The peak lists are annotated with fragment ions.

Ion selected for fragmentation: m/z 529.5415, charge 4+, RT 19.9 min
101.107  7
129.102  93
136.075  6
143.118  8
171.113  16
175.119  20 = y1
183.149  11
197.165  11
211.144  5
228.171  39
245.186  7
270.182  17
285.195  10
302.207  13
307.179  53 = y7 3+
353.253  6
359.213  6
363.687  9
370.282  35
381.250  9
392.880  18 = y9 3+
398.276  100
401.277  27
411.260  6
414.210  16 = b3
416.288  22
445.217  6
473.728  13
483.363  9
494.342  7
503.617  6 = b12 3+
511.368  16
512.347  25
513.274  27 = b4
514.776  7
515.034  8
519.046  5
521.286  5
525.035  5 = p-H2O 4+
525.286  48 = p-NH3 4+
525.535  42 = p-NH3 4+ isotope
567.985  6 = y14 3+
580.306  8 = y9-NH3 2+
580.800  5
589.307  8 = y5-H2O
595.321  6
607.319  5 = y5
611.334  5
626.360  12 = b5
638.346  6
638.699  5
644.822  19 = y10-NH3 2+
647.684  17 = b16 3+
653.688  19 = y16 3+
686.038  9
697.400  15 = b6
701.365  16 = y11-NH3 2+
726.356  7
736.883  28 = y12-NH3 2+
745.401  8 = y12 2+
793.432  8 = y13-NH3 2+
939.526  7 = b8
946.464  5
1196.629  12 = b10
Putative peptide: RQEVIALEQERRGFVER
Confidence in the match: high, 99%
Mods: none | Molecular formula: C90H151N31O28 | Theoretical neutral mass: 2114.1345 Da | Bond coverage: 9 of 16 | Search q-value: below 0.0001 | From protein: Outer membrane chaperone Skp (OmpH) (Amuc_0405, B2UND1) | Organism: Akkermansia muciniphila | Precursor neutral mass: 2114.137 Da | Order taken from the database: Q2-E3, L7-E8, Q9-E10, G13-E16

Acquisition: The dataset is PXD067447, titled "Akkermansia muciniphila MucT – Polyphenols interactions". The sample analysed here came from Akkermansia muciniphila ATCC BAA-835. Sample conditions: strain: MucT (ATCC BAA-835); material: cells; medium: basal medium; treatment: vehicle control; time: 12 h. The digesting enzyme was trypsin. Tandem mass spectra were obtained on Orbitrap Exploris 480 by means of HCD fragmentation.